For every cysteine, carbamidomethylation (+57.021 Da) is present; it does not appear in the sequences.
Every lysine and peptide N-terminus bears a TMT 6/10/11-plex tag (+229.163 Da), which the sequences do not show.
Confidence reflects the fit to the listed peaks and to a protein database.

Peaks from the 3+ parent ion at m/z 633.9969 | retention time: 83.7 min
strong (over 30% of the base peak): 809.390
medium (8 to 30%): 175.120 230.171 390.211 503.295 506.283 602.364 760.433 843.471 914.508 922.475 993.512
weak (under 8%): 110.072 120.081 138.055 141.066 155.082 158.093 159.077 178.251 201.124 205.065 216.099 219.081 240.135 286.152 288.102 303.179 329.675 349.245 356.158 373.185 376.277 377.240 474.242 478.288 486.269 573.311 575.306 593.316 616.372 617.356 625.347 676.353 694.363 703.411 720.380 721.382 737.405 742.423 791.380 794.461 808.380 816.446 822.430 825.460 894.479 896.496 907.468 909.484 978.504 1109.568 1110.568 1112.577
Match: FESTDIAM(+15.99)GTVISQR
How sure: near certain
Other contenders: none
Chemical formula: C78[13C]4H135N20[15N]O28S
Mass error: +4.1 ppm
Cleavages seen: 14 of 14
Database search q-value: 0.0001
Taxon: Desulfitobacterium hafniense
Neutral mass: 1898.969 Da
Fragment matches: 120.08 -> imm. F, 141.07 -> internal-GT-H2O, 158.09 -> y1-NH3, 159.08 -> internal-GT, 175.12 -> y1, 201.12 -> internal-TV, 205.07 -> internal-M(+15.99)G, 216.10 -> internal-SQ, 219.08 -> internal-AM(+15.99), 230.17 -> intact tag, 286.15 -> y2-NH3, 303.18 -> y2, 349.25 -> a1, 373.19 -> y3-NH3, 377.24 -> b1, 390.21 -> y3, 478.29 -> a2, 486.27 -> y4-NH3, 503.30 -> y4, 506.28 -> b2, 575.31 -> b3-H2O, 593.32 -> b3, 602.36 -> y5, 676.35 -> b4-H2O, 694.36 -> b4, 703.41 -> y6, 742.42 -> y7-H2O, 760.43 -> y7, 791.38 -> b5-H2O, 809.39 -> b5, 843.47 -> y8-CH4SO, 894.48 -> a6, 907.47 -> y8, 914.51 -> y9-CH4SO, 922.48 -> b6, 978.50 -> y9, 993.51 -> b7

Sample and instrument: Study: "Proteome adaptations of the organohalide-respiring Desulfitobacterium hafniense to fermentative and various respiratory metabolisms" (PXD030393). The biological material was derived from Desulfitobacterium hafniense DCB-2. Experimental condition: strain: DCB-2; material: cells; extract: OFF-Gel peptide fraction; fraction: 01. The enzyme used for digestion was trypsin. The peptide ions were fragmented by HCD; the mass spectrometer was Orbitrap Fusion Lumos.